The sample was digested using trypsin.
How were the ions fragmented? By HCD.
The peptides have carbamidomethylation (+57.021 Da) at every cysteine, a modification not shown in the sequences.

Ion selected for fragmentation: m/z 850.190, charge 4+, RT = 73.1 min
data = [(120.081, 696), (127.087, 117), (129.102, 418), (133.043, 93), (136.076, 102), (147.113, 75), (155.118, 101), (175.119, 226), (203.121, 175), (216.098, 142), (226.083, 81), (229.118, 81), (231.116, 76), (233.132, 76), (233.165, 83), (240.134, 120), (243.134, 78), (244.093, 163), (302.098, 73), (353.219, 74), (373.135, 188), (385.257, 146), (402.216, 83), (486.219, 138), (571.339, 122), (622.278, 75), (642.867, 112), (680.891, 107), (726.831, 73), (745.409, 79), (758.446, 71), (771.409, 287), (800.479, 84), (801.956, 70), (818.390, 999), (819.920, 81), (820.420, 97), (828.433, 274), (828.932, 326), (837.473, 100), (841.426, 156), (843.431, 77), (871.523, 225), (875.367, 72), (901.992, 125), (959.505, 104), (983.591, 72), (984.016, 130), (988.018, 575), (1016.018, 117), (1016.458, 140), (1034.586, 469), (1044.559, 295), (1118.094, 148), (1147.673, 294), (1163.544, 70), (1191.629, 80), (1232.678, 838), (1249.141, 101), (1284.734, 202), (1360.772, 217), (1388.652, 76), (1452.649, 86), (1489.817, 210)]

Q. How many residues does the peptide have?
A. The peptide is 29 residues long.

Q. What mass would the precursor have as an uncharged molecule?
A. Taking the proton mass 1.00728 off the m/z and then multiplying by 4 gives 3396.731 Da.

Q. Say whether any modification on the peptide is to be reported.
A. Yes, it is modified: carbamylation on the N-terminus.

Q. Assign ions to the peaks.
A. 175.119 (y1); 385.257 (y3); 571.339 (y4); 800.479 (y6); 871.523 (y7); 1034.586 (y8); 1232.678 (y10); 1360.772 (y11); 680.891 (y11^2); 1489.817 (y12); 745.409 (y12^2); 801.956 (y13^2); 837.473 (y14^2); 901.992 (y15^2); 959.505 (y16^2); 988.018 (y17^2); 1044.559 (y18^2); 1118.094 (y19^2); 1191.629 (y20^2); 1249.141 (y21^2); 402.216 (b3); 1163.544 (b10); 229.118 (int. DL); 243.134 (int. IE); 302.098 (int. GDE); 373.135 (int. GDEA); 120.081 (imm(F)); 136.076 (imm(Y))

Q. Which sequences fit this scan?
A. (carb)-VMKGVDDLDFFIGDEAIEKPTYATKWPIR
Confidence in the match: 95%

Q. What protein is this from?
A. Actin-related protein 3 (ACTR3, P61158), residues 51 to 79.